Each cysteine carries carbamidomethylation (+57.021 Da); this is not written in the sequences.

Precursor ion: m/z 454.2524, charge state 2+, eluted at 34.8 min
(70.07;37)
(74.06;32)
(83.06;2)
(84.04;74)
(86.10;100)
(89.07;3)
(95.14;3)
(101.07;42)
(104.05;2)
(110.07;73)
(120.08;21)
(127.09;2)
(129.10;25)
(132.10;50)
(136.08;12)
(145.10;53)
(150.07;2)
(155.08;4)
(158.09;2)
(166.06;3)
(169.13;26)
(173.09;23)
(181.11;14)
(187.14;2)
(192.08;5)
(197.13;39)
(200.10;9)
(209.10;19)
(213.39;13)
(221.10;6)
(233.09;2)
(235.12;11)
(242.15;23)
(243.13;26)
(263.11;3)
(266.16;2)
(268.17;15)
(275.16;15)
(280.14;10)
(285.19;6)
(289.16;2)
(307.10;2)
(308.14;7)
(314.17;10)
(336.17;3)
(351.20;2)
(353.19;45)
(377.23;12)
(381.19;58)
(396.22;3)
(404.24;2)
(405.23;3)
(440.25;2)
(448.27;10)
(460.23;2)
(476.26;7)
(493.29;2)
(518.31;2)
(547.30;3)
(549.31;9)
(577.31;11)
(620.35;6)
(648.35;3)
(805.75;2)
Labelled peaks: 132.10 [y1], 173.09 [b2], 381.19 [b4], 577.31 [b6], 289.16 [b6^2], 648.35 [b7], 242.15 [y2-H2O], 243.13 [y2-NH3], 314.17 [y3-NH3], 155.08 [b2-H2O], 460.23 [b5-H2O], 74.06 [a1], 145.10 [a2], 353.19 [a4], 549.31 [a6], 620.35 [a7], 169.13 [internal PV-CO], 181.11 [internal AH-CO], 197.13 [internal PV], 200.10 [internal AQ], 209.10 [internal AH], 235.12 [internal HP], 268.17 [internal PVA], 280.14 [internal AAH], 396.22 [internal PVAQ], 405.23 [internal AHPV], 70.07 [imm. P], 84.04 [imm. Q-NH3], 86.10 [imm. L/I], 101.07 [imm. Q], 110.07 [imm. H]
Candidate sequences:
- TAAHPVAQL, 95%
Calculated mass: 906.4923 Da; From protein: D-2-hydroxyglutarate--pyruvate transhydrogenase DLD3 (DLD3, P39976); Location: 2-10; Taxon: Saccharomyces cerevisiae; Neutral mass: 906.490 Da; Residues the ladder does not order: T1-A2, A3-H4, P5-V6

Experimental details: Source organism: Saccharomyces cerevisiae. Conditions of this sample: medium: YPD. Proteolysis: trypsin. Acquisition was done on Q Exactive HF.